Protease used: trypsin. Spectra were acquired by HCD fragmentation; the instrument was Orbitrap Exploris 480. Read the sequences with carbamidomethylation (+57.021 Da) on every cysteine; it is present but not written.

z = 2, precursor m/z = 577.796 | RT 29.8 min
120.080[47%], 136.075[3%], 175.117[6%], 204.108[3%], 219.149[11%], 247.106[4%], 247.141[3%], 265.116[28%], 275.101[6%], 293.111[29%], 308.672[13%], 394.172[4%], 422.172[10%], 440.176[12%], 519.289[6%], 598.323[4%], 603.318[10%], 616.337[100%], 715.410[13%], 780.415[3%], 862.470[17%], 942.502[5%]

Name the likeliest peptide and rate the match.
* EYFVPSASVR [0.99]

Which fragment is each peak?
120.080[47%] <Imm-F>, 136.075[3%] <Imm-Y>, 175.117[6%] <y1>, 204.108[3%] <none>, 219.149[11%] <int FV-CO>, 247.106[4%] <none>, 247.141[3%] <int FV>, 265.116[28%] <a2>, 275.101[6%] <b2-H2O>, 293.111[29%] <b2>, 308.672[13%] <y6²⁺>, 394.172[4%] <none>, 422.172[10%] <b3-H2O>, 440.176[12%] <b3>, 519.289[6%] <y5>, 598.323[4%] <y6-H2O>, 603.318[10%] <none>, 616.337[100%] <y6>, 715.410[13%] <y7>, 780.415[3%] <none>, 862.470[17%] <y8>, 942.502[5%] <none>

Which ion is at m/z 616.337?
mz=616.337; ion=y6; description=the last 6 residues (PSASVR), charge 1+

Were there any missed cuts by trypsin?
No site was missed.